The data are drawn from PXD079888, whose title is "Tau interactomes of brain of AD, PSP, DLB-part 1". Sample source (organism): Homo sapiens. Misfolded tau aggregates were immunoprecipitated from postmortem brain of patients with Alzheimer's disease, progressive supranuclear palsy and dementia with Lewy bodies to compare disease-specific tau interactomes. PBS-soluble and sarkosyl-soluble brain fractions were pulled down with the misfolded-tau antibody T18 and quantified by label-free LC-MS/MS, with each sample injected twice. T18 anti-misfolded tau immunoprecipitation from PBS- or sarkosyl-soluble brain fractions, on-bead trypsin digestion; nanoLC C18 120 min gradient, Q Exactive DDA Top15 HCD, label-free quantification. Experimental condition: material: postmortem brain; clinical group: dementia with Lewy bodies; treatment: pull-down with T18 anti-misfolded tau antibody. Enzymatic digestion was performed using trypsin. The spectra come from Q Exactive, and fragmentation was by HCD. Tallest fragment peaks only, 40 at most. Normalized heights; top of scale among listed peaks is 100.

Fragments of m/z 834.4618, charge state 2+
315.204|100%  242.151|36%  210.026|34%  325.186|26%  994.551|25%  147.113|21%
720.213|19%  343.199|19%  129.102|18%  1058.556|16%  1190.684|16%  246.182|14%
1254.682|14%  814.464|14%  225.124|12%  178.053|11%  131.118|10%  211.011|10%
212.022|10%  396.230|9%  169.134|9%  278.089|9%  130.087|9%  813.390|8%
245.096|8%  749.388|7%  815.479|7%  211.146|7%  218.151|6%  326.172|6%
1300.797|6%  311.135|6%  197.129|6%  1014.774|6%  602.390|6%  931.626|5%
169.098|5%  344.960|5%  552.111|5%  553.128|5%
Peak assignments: 129.10 = y1-H2O | 130.09 = y1-NH3 | 147.11 = y1 | 169.10 = internal-AP | 169.13 = internal-PV-CO | 197.13 = internal-PV | 225.12 = b2-NH3 | 242.15 = b2 | 245.10 = internal-PM[+15.9949] | 246.18 = y2 | 315.20 = a3 | 325.19 = b3-H2O | 326.17 = b3-NH3 | 343.20 = b3 | 396.23 = b4-H2O | 602.39 = y5 | 814.46 = y7 | 1058.56 = y9 | 1190.68 = y11-CH4SO | 1254.68 = y11
Interpretation: LQTAPVPM[+15.9949]PDLKN[+0.9840]VK
Estimated confidence: 0.95
Mods: oxidation on M8 and deamidation on N13
Theoretical neutral mass: 1666.8964 Da
Error: +7.6 ppm
Bonds covered: 8 of 14
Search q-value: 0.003
Protein match: Microtubule-associated protein tau (MAPT, P10636)
Measured neutral mass: 1666.909 Da